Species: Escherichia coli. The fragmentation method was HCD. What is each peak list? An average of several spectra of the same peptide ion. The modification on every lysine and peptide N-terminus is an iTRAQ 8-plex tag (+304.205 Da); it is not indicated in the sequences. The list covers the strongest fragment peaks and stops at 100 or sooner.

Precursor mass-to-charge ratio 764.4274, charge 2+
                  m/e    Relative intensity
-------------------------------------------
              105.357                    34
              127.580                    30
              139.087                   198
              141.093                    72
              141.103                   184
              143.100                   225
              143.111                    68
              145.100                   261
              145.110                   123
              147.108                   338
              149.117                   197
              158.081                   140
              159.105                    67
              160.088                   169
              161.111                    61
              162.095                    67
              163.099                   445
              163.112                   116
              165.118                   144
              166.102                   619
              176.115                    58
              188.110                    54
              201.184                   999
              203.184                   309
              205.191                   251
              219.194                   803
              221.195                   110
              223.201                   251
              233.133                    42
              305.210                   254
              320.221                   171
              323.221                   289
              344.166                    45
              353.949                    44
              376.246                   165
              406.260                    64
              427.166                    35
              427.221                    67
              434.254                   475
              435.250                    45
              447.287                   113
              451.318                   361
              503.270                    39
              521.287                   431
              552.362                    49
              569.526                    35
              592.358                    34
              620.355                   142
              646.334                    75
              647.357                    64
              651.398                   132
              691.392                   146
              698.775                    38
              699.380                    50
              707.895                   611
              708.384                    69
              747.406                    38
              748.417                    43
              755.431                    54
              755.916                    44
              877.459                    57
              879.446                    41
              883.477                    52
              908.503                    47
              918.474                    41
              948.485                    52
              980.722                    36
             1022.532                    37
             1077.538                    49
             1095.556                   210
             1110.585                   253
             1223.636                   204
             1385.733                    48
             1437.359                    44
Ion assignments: {"451.318": "y_1 +K", "651.398": "y_3 +AE", "908.503": "y_6 +AGE", "406.260": "b_1 +T", "521.287": "b_2 +D", "620.355": "b_3 +V", "691.392": "b_4 +A", "748.417": "b_5 +G", "877.459": "b_6 +E", "948.485": "b_7 +A", "1077.538": "b_8 +E", "592.358": "a_3", "755.916": "precursor-17^2", "305.210": "cleaved tag"}
Assignment: TDVAGEAEK
Assignment confidence: 90%
Monoisotopic mass: 1526.8402 Da
Intensity explained: 16%
Cleavages seen: 8 of 8
Protein match: Zinc chaperone YjiA (yjiA, P24203)
Residues: 160-168
Residues the ladder does not order: none